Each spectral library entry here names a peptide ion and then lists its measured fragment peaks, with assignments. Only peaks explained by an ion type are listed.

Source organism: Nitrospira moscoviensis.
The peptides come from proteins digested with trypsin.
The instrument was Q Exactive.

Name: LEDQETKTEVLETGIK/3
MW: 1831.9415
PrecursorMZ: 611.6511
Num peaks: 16
129.102 53 y1-H2O
130.085 13 y1-NH3
147.112 34 y1
215.138 100 a2
243.132 47 b2
317.216 18 y3
373.133 15 int(EDQ)
418.263 39 y4
547.306 23 y5
660.387 32 y6
759.455 24 y7
795.904 17 y14++
888.499 16 y8
989.543 36 y9
1117.639 11 y10
1218.686 11 y11
Posterior probability: 99%

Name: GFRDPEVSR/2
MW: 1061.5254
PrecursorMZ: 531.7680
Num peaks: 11
102.054 12 imm. E
112.087 30 imm. R-NH3
120.081 19 imm. F
158.091 35 y1-NH3
175.118 91 y1
177.101 50 a2
205.099 37 b2
361.220 14 y3
476.222 72 b4
587.311 100 y5
702.313 22 b6
Posterior probability: 98%

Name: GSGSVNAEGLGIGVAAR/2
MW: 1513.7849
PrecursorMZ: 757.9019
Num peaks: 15
145.061 16 b2
171.114 14 int(GL)
175.119 49 y1
186.088 18 int(NA)
271.105 35 b4-H2O
289.115 18 b4
317.194 23 y3
370.174 18 b5-H2O
473.284 42 y5
485.199 14 b6-NH3
643.390 65 y7
813.498 100 y9
942.542 64 y10
1013.578 40 y11
1127.617 79 y12
Posterior probability: 99%